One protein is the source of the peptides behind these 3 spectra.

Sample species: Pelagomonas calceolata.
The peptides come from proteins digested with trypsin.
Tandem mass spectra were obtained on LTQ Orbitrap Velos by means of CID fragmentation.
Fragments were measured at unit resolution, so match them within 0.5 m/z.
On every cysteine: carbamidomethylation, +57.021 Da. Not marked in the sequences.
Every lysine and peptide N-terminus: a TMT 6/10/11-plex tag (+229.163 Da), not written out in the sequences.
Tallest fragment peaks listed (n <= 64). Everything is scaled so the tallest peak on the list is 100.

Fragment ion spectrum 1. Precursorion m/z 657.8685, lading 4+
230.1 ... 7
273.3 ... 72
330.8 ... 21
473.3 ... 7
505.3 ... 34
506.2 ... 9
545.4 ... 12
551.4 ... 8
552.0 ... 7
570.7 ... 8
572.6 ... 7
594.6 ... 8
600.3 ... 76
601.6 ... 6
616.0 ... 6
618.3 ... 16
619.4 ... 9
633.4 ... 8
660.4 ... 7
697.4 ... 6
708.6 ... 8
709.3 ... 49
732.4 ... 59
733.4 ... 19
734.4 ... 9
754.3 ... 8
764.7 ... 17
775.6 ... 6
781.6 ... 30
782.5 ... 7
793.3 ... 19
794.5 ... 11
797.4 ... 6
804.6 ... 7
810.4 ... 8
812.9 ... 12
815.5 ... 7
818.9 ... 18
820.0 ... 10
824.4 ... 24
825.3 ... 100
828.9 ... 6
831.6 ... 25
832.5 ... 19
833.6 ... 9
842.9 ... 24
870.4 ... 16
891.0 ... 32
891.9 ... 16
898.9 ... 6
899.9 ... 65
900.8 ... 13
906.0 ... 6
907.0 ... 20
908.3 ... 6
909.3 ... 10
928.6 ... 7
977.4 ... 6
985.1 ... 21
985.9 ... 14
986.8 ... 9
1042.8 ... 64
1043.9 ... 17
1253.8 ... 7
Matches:
- CDLNVPIKEGVIGDDTRIR | 99%
Peak labels:
  600.3 b3-18 or y14(3+)
  273.3 y4(2+)
  899.9 y14(2+)
  1042.8 b15(2+)
  732.4 b4
  505.3 b2
  831.6 b5
  985.1 b14(2+)
  330.8 y5(2+)
  832.5 y7
  733.4 b4+i
  793.3 b10(2+)
  818.9 b18(3+)
  764.7 b9(2+)
  618.3 b3
  545.4 y4
  506.2 b2+i
  833.6 y7+i
  633.4 y15(3+)
  551.4 y10(2+)
  815.5 y7-17
  660.4 y5
  473.3 y8(2+)
  775.6 y6
  616.0 y11(2+)

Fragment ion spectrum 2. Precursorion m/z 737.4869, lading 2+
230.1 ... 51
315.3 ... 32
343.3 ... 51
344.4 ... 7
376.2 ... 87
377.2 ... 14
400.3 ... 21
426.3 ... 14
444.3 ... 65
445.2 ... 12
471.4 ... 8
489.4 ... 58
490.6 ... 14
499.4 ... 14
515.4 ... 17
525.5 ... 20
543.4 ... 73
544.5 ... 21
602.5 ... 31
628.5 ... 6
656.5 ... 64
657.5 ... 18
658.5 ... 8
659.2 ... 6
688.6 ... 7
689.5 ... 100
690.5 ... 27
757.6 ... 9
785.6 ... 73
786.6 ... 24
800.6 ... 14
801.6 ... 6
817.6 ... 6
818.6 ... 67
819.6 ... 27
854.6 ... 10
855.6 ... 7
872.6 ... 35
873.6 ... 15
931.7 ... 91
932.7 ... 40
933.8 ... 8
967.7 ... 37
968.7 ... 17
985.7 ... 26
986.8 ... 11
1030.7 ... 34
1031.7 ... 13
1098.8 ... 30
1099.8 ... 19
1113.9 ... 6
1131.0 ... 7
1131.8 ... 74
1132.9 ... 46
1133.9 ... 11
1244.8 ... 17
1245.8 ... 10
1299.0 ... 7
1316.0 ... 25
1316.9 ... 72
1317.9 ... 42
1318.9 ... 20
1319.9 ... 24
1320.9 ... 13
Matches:
- ITVLESLIK | 99%
Peak labels:
  689.5 y4
  931.7 y6
  376.2 y1
  1131.8 y8
  543.4 b3
  785.6 b5
  818.6 y5
  444.3 b2
  656.5 b4
  489.4 y2
  343.3 b1
  1132.9 y8+i
  932.7 y6+i
  967.7 b7-18
  872.6 b6
  1030.7 y7
  315.3 a1
  602.5 y3
  1098.8 b8
  819.6 y5+i
  690.5 y4+i
  985.7 b7
  786.6 b5+i
  544.5 b3+i
  525.5 b3-18
  1099.8 b8+i
  657.5 b4+i
  968.7 b7-18+i
  515.4 a3
  873.6 b6+i
  426.3 b2-18
  377.2 y1+i
  800.6 y5-18
  490.6 y2+i
  1031.7 y7+i
  445.2 b2+i
  986.8 b7+i
  854.6 b6-18
  471.4 y2-18
  628.5 a4
  1113.9 y8-18

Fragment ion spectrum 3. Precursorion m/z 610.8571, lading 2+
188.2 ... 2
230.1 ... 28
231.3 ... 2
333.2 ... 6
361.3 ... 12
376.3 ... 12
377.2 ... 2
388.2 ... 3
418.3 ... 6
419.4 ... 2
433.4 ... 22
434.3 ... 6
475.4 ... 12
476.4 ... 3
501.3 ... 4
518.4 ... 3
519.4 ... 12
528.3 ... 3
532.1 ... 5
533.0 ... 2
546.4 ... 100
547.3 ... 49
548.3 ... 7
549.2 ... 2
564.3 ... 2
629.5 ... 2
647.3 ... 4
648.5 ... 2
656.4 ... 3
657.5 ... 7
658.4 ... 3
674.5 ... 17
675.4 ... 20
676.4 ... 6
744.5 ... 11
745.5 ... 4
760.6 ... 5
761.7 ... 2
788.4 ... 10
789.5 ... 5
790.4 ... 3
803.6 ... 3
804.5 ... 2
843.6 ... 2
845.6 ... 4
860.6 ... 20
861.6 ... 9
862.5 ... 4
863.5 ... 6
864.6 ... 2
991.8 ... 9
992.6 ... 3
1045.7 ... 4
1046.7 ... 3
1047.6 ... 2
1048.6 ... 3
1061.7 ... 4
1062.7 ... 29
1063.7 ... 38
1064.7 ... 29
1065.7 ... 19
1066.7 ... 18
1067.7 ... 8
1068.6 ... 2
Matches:
- MGEQLGK | 99%
Peak labels:
  546.4 y3
  433.4 y2
  860.6 y6
  675.4 b4
  674.5 y4
  376.3 y1
  361.3 b1
  519.4 a3
  788.4 b5
  861.6 y6+i
  418.3 b2
  333.2 a1
  434.3 y2+i
  676.4 b4+i
  789.5 b5+i
  845.6 b6
  803.6 y5
  528.3 y3-18
  377.2 y1+i
  804.5 y5+i
  843.6 y6-17
  419.4 b2+i

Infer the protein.
Phosphoglycerate kinase (PCAL00307_LOCUS12617, A0A7S4E910).

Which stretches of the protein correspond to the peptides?
CDLNVPIKEGVIGDDTRIR (53-71), MGEQLGK (113-119), ITVLESLIK (236-244).

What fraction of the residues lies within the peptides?
In residues: 35 of 430, or 8%.